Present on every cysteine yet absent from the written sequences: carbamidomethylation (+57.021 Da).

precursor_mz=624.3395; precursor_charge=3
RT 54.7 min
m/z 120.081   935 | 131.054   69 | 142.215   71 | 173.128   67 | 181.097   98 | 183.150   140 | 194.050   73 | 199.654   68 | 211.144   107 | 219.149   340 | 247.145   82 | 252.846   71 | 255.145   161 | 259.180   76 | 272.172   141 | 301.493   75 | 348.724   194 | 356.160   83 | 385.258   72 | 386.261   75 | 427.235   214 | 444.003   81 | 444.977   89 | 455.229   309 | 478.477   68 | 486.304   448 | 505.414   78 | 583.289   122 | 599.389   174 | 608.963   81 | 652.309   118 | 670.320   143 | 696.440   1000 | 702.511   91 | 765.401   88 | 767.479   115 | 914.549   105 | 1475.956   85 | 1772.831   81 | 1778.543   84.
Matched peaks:
y2 +PR	272.172
y3 +L	385.258
y4 +T	486.304
y5 +I	599.389
y6 +P	696.440
y6²⁺	348.724
y7 +A	767.479
y8 +F	914.549
b3 +(-17.03)-QPF	356.160
b4 +V	455.229
b5 +Q	583.289
b6 +S	670.320
y2-NH3	255.145
b6-H2O	652.309
b7-H2O	765.401
a2	181.097
a4	427.235
internal-PI-CO	183.150
internal-PI	211.144
internal-FV-CO	219.149
internal-FV	247.145
immonium F	120.081
Peptide: (-17.03)-QPFVQSLSSFAPITLPR
Est. probability: 99%
Other candidates: none found
Mods: cyclisation to pyroglutamate on the N-terminus
Formula: C88H135N21O24
Theoretical neutral mass: 1869.9989 Da
Cleavages seen: 11 of 16
Observed mass: 1869.997 Da
Order not fixed by the main ion series: Q1-F3, L7-S9, P16-R17

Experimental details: Proteins were subjected to digestion with trypsin. The instrument in this experiment was Q Exactive.